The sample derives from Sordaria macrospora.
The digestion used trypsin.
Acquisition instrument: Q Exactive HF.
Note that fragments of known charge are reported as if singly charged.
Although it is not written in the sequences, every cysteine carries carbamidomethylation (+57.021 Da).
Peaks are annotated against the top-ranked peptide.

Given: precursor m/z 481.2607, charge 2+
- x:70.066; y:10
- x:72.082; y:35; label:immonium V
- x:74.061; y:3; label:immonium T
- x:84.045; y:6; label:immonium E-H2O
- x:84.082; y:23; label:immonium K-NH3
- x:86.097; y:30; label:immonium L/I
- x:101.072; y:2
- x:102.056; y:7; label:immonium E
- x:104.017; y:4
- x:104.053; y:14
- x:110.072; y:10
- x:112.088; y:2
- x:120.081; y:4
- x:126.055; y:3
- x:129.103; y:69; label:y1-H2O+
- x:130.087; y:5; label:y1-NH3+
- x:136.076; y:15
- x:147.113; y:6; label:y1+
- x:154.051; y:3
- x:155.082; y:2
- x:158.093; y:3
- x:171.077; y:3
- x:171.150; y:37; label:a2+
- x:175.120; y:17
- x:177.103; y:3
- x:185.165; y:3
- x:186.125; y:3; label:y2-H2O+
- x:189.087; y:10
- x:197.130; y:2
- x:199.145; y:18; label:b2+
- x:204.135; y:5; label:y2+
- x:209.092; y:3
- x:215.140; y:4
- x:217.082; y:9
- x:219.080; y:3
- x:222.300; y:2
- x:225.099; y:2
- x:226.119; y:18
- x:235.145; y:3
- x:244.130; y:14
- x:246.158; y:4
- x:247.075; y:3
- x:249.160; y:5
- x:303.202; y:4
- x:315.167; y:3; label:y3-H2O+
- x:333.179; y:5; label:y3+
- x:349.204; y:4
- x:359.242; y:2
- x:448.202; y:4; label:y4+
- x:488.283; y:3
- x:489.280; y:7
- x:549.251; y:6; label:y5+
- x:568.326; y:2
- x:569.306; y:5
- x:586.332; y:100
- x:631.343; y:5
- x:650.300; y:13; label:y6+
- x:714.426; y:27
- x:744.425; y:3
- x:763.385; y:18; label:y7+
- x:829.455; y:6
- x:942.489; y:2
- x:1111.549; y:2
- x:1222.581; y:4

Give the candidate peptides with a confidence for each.
VVITTDEGK (0.99)

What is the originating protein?
Acetyl-coenzyme A synthetase (SMACR_04207, A0A8S8ZCQ0), residues 200 to 208.

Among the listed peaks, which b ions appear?
b2.

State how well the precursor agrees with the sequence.
The calculated value is m/z 481.2637, and the resulting error is -6.2 ppm.